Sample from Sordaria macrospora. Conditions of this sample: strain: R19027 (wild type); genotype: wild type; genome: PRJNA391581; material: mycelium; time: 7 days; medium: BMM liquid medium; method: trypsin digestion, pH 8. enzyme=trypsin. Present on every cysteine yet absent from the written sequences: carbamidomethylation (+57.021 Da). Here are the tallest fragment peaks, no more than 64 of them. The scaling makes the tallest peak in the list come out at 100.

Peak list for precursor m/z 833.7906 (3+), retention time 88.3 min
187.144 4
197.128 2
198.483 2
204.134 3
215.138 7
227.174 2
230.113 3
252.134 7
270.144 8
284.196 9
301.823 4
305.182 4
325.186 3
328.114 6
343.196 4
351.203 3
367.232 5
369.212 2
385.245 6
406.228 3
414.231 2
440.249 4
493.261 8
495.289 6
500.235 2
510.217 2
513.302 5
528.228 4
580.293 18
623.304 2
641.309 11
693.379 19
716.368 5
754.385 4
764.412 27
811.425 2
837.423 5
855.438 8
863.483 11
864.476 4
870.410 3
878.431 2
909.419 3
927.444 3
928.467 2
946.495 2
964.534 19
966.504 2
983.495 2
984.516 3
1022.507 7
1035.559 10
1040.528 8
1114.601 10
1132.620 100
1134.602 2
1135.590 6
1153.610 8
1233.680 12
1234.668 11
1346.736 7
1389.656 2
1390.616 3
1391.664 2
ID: AVLTQPDDSLLLTPATVAISSTTGK
Probability correct: 99%
Elemental formula: C109H187N27O39; Calculated mass: 2498.3479 Da; Error: +0.8 ppm; Share of listed intensity explained: 83%; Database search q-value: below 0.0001; Protein match: Amidohydrolase-related domain-containing protein (SMACR_08732, A0A8S9A374); Observed mass: 2498.350 Da; Residues the ladder does not order: A1-L3, P6-S9, G24-K25
Fragment assignments:
- 204.134: y2 +GK
- 305.182: y3 +T
- 406.228: y4 +T
- 493.261: y5 +S
- 580.293: y6 +S
- 693.379: y7 +I
- 764.412: y8 +A
- 863.483: y9 +V
- 964.534: y10 +T
- 1035.559: y11 +A
- 1132.620: y12 +P
- 1233.680: y13 +T
- 1346.736: y14 +L
- 284.196: b3 +AVL
- 385.245: b4 +T
- 513.302: b5 +Q
- 927.444: b9
- 1040.528: b10 +L
- 1153.610: b11 +L
- 1114.601: y12-H2O
- 367.232: b4-H2O
- 495.289: b5-H2O
- 909.419: b9-H2O
- 1022.507: b10-H2O
- 1135.590: b11-H2O
- 187.144: internal LT-CO
- 197.128: internal LT-H2O
- 215.138: internal LT
- 227.174: internal LL
- 230.113: internal TQ
- 252.134: internal TPA-H2O
- 270.144: internal TPA
- 325.186: internal LTQ-H2O
- 328.114: internal PDD
- 343.196: internal LTQ
- 369.212: internal PATV
- 440.249: internal LTQP
- 528.228: internal PDDSL
- 641.309: internal PDDSLL